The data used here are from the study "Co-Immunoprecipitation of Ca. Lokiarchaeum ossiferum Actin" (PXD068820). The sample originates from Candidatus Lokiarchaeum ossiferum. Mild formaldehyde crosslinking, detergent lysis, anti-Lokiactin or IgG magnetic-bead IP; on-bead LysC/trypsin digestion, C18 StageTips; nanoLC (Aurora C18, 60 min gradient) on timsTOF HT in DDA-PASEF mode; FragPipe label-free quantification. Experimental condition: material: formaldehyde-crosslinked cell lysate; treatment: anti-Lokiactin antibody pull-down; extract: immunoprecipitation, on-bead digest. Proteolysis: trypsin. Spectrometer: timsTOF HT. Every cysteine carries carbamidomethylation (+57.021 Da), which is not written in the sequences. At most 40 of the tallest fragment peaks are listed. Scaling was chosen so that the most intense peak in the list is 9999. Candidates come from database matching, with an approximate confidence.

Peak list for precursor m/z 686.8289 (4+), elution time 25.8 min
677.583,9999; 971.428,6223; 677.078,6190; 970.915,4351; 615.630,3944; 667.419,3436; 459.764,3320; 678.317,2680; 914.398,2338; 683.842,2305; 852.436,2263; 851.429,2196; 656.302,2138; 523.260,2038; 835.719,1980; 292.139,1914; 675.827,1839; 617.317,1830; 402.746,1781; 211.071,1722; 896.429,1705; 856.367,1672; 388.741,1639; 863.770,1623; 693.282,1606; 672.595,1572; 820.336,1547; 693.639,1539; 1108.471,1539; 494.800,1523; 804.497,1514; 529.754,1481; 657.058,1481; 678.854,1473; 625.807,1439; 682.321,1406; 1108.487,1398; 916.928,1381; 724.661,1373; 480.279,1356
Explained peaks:
523.260	y4
970.915	y19²⁺
693.282	y20³⁺
667.419	b6
804.497	b7
402.746	b7²⁺
459.764	b9²⁺
856.367	y16-H2O²⁺
682.321	precursor-H2O⁴⁺
Proposed peptide: RVLGQLHGGPSSCSATGTN[Ammonia-loss]RSDQYGR (confidence 0.30)
Neutral mass: 2743.286 Da